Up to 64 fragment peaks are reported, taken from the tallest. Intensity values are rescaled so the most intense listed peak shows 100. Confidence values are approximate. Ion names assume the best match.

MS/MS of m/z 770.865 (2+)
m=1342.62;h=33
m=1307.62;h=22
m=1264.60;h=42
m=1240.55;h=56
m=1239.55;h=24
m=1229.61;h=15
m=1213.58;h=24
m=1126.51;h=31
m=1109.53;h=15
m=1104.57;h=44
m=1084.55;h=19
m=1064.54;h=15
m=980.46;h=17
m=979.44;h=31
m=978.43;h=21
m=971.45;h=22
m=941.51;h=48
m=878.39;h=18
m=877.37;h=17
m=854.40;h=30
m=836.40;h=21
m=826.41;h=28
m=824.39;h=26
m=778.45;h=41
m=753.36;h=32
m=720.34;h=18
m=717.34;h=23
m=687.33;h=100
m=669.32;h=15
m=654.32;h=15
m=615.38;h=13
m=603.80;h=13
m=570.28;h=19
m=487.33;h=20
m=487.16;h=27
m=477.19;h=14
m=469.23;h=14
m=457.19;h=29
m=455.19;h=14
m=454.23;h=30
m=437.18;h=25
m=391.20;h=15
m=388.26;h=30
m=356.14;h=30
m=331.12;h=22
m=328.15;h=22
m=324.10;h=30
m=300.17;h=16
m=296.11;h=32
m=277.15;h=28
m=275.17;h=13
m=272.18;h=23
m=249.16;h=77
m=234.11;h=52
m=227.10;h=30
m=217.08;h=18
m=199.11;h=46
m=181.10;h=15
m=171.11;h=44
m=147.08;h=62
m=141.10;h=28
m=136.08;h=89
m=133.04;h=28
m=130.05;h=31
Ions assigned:
| m/z | ion |
|---|---|
| 130.05 | y1-NH3 |
| 147.08 | y1 |
| 171.11 | a2 |
| 181.10 | b2-H2O |
| 199.11 | b2 |
| 217.08 | y2-NH3 |
| 227.10 | internal PE |
| 234.11 | y2 |
| 328.15 | b3 |
| 331.12 | y3-H2O |
| 356.14 | internal PEE |
| 454.23 | internal PLGAD |
| 457.19 | b4 |
| 469.23 | internal PEEL |
| 477.19 | y5 |
| 570.28 | b5 |
| 654.32 | b12^2 |
| 669.32 | y7-H2O |
| 687.33 | y7 |
| 717.34 | b6 |
| 720.34 | y13^2 |
| 753.36 | internal PEELFH |
| 824.39 | y8 |
| 826.41 | a7 |
| 836.40 | b7-H2O |
| 854.40 | b7 |
| 971.45 | y9 |
| 1064.54 | b9 |
| 1084.55 | y10 |
| 1213.58 | y11 |
| 1307.62 | b12 |
| 1342.62 | y12 |
ID: TPEELFHPLGADSQ
Certainty: almost certain
Elemental formula: C68H101N17O24
Intensity explained: 49%
Bonds covered: 10 of 13
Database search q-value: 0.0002
Protein's organism: Homo sapiens
Cleavage: one end was not made by the enzyme
Order not shown by the fragments: P8-L9, G10-D12

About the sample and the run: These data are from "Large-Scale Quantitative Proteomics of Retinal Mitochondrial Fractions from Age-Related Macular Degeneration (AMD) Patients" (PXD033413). This one is from Homo sapiens. Conditions of this sample: material: retinal pigment epithelium, organelle-enriched fraction; clinical group: no AMD (Minnesota Grading System stage 1). Enzyme: trypsin. The mass spectrometer used for acquisition was Orbitrap Fusion Lumos.